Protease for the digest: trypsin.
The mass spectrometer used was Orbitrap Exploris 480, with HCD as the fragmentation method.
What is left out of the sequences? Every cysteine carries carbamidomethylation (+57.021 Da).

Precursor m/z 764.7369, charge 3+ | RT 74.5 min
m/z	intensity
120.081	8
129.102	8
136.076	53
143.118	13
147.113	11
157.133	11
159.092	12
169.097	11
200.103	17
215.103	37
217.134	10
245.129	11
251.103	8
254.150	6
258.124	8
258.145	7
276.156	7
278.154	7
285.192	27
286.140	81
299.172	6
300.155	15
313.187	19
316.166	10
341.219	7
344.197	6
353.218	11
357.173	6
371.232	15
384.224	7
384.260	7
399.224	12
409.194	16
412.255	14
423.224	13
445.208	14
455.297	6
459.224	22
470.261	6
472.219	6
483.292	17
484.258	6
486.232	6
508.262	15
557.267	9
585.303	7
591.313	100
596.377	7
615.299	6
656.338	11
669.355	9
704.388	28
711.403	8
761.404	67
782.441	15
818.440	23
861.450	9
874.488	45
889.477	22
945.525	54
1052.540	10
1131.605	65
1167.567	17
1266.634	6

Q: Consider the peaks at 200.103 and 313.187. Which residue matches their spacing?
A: The distance between the peaks is 113.084, which fits the residue mass of leucine or isoleucine (L/I), 113.084.

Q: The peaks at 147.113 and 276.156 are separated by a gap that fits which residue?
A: Here the gap is 129.043, a match for glutamate (E) with its residue mass of 129.043.

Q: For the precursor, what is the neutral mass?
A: From (m/z − 1.00728) × 3 we get 2291.189 Da.

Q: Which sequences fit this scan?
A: AAGIVAIDAPFVDYANIPAFEK
ID confidence: 99%
Could also be: none close

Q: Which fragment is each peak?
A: F immonium = 120.08, y1-H2O = 129.10, Y immonium = 136.08, y1 = 147.11, b3 = 200.10, y2-H2O = 258.15, y2 = 276.16, a4 = 285.19, int. ANI = 299.17, int. AID = 300.16, b4 = 313.19, int. APF = 316.17, int. AGIV = 341.22, int. PFV = 344.20, a5 = 384.26, b5 = 412.26, y3 = 423.22, int. PAFE = 445.21, a6 = 455.30, int. PFVD = 459.22, b6 = 483.29, y5 = 591.31, b7 = 596.38, b8 = 711.40, b9 = 782.44, y7 = 818.44, y8 = 889.48, y9 = 1052.54, y10 = 1167.57, y11 = 1266.63
Likely also present: VDAIWAIGPVVMMK, 2+, precursor 765.42. Ions: b2 = 215.10, y2 = 278.15, b3 = 286.14, b4 = 399.22, y3 = 409.19, y4 = 508.26, b5 = 585.30, b6 = 656.34, y6 = 704.39, y7 = 761.40, y8 = 874.49, y9 = 945.53, y10 = 1131.61